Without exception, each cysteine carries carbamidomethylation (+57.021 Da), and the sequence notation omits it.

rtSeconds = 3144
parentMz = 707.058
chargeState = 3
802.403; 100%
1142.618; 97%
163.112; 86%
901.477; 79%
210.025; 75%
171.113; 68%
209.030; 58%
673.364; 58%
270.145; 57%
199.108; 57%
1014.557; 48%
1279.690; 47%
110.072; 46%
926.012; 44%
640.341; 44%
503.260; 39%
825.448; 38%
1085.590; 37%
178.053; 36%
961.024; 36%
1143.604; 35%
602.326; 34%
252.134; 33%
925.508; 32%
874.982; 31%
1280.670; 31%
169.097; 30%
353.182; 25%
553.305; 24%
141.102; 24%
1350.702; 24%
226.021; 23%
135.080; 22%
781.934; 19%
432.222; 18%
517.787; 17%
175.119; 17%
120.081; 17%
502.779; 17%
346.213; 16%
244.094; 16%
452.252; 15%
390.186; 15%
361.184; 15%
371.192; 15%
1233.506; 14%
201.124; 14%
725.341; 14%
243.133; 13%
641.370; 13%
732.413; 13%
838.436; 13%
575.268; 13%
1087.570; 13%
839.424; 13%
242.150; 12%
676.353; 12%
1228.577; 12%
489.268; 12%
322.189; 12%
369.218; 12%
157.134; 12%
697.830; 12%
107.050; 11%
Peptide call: TPATVSVLAHGALVEAVAAGER
Chance of being right: 0.99
Elemental formula: C92H155N27O30
Calculated mass: 2118.1433 Da
Intensity explained: 69%
Bond coverage: 19 of 21
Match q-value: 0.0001
Order not shown by the fragments: T1-P2, G20-E21
What each peak is: {"802.403": "y_8", "1142.618": "y_12", "901.477": "y_9", "171.113": "a_2", "673.364": "y_7", "270.145": "b_3", "199.108": "b_2", "1014.557": "y_10", "1279.690": "y_13", "110.072": "Imm-H", "926.012": "y_19++ isotope", "640.341": "y_13++", "503.260": "y_5", "825.448": "y_17++", "1085.590": "y_11", "961.024": "y_20++", "602.326": "y_6", "252.134": "y_5++", "925.508": "y_19++", "874.982": "y_18++", "169.097": "internal PA", "353.182": "b_4-H2O", "553.305": "b_12++", "141.102": "internal PA-CO", "1350.702": "y_14", "781.934": "y_16++", "432.222": "y_4", "517.787": "b_11++", "175.119": "y_1", "452.252": "b_5-H2O", "361.184": "y_3", "371.192": "b_4", "201.124": "internal TV", "732.413": "y_15++", "1087.570": "b_12-H2O", "242.150": "a_3", "489.268": "b_10++", "322.189": "internal LAH"}

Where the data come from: Protease for the digest: trypsin. How were the spectra acquired? On Q Exactive, using HCD.